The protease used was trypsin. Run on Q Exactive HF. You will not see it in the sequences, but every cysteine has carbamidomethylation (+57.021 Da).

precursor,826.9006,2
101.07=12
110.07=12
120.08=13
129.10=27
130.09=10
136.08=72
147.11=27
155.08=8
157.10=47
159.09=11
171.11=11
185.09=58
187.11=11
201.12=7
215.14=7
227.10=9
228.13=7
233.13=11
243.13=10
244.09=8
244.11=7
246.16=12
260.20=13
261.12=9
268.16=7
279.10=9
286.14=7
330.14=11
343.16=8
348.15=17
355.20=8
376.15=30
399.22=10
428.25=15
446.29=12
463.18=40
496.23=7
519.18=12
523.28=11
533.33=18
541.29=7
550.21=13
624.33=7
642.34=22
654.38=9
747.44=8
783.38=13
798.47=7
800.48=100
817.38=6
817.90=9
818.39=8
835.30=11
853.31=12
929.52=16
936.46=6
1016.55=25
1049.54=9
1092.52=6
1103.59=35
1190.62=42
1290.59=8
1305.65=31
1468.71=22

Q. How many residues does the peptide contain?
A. It contains 16 residues.

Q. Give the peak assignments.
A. 147.11 y1, 260.20 y2, 446.29 y4, 533.33 y5, 800.48 y8, 929.52 y9, 1016.55 y10, 1103.59 y11, 1190.62 y12, 1305.65 y13, 1468.71 y14, 783.38 y15 2+, 185.09 b2, 348.15 b3, 463.18 b4, 550.21 b5, 853.31 b8, 129.10 y1-H2O, 130.09 y1-NH3, 330.14 b3-H2O, 835.30 b8-H2O, 157.10 a2, 817.90 p-H2O 2+, 818.39 p-NH3 2+, 155.08 PG internal, 171.11 GL internal, 187.11 SV internal, 201.12 LS internal, 227.10 EP internal, 233.13 PY-CO internal, 261.12 PY internal, 268.16 PGL internal, 279.10 YD internal, 355.20 PGLS internal, 376.15 PYD internal, 541.29 PGLSSV internal, 136.08 Imm-Y

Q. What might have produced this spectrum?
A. {"SPYDSSSEPGLSSVIK": "99%"}